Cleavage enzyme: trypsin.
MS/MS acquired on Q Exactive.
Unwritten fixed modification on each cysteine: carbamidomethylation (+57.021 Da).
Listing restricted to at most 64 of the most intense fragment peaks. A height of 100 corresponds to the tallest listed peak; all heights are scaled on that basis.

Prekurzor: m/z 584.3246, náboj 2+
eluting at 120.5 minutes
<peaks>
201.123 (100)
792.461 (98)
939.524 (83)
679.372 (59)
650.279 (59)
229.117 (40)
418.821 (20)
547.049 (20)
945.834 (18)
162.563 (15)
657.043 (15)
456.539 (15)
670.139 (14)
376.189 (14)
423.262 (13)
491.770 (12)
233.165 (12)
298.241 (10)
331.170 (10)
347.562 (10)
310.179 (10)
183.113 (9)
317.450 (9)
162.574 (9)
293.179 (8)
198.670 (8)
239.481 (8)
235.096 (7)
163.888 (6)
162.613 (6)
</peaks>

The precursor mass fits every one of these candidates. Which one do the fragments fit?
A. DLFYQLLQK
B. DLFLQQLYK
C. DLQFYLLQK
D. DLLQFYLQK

The answer is B. b and y ions matched in the spectrum: 4 for A, 7 for B, 2 for C and 2 for D.

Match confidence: 99%
Peak identities:
| m/z | ion |
|---|---|
| 201.123 | a2 |
| 229.117 | b2 |
| 310.179 | y2 |
| 376.189 | b3 |
| 423.262 | y3 |
| 679.372 | y5 |
| 792.461 | y6 |
| 939.524 | y7 |